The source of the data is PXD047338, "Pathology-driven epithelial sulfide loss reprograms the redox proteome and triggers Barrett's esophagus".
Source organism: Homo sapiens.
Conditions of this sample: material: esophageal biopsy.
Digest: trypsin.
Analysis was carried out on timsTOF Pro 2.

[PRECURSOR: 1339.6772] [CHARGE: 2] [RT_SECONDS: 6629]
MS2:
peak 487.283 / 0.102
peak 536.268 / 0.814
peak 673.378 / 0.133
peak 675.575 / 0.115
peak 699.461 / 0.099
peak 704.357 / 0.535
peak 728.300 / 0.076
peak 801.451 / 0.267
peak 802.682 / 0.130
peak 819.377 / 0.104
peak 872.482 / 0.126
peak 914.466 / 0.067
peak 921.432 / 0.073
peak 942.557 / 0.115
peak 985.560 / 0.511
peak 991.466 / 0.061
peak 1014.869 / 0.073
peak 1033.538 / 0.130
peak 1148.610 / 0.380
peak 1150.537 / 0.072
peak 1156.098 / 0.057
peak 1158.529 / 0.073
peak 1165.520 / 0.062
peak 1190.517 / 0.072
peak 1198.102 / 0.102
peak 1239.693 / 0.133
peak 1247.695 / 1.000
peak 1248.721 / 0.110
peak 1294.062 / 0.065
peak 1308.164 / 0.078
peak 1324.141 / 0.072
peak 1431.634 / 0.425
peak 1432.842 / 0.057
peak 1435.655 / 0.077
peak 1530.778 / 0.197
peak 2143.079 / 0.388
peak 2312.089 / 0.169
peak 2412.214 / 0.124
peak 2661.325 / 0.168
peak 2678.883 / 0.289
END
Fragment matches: 536.27 y_5+ | 704.36 y_7+ +PA | 819.38 y_8+ +D | 1431.63 y_14+ | 487.28 b_5+ | 673.38 b_7+ +SV | 801.45 b_8+ +Q | 872.48 b_9+ +A | 985.56 b_10+ +I | 1148.61 b_11+ +Y | 1247.70 b_12+ +V | 1530.78 b_15+ +PAD | 2143.08 b_21+ | 1156.10 b_23++ +PA | 2412.21 b_24+ +T | 1198.10 b_24-NH3++
Rank 1: KGSITSVQAIYVPADDLTDPAPATTF (confidence 99%)
PTMs: none; Molecular formula: C120H188N28O41; Error: -3.3 ppm; Share of listed intensity explained: 68%; Bond coverage: 13 of 25; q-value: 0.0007; Taxon: Homo sapiens; Termini: one end was not made by the enzyme; Residues whose order the peaks leave open: K1-T5, S6-V7, P13-D15, D16-T18, P20-A21, P22-A23, T25-F26